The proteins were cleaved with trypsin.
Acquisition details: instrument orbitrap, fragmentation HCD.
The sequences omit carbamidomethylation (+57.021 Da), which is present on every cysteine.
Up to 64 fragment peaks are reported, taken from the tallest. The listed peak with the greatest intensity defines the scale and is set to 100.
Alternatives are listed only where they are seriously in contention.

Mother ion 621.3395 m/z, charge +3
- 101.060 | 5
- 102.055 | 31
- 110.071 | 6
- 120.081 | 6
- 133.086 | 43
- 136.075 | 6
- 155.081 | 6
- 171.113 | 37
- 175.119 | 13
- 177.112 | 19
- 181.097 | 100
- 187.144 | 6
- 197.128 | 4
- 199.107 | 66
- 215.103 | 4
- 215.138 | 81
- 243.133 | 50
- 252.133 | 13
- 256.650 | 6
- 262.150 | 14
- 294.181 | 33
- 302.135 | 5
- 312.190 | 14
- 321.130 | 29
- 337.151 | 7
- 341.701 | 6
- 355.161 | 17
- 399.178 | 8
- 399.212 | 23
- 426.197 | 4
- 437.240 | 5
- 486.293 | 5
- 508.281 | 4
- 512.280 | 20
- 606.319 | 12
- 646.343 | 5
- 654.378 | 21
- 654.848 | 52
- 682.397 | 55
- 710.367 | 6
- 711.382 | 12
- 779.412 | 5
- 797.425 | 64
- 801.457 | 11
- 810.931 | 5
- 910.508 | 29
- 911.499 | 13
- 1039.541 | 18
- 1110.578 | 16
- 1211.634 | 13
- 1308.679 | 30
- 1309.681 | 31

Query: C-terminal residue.
Arginine (R).

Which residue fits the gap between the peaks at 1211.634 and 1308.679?
The gap is 97.045, which matches proline (P), residue mass 97.053.

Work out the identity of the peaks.
imm. E (102.055); imm. H (110.071); int(GL) (171.113); y1 (175.119); int(PT-H2O) (181.097); int(PT) (199.107); a2 (215.138); b2 (243.133); y4 2+ (256.650); y2 (262.150); int(TAE) (302.135); a3 (312.190); y6 2+ (341.701); y3 (399.212); y14 3+ (508.281); y11 2+ (606.319); y12 2+ (654.848); y6 (682.397); y13 2+ (711.382); y7-H2O (779.412); y7 (797.425); y8 (910.508); y9 (1039.541); y10 (1110.578); y11 (1211.634); y12 (1308.679); y12 iso1 (1309.681)

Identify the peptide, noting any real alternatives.
  IEPTLPTAELN[Deamidated]GLLHSR, probability 0.99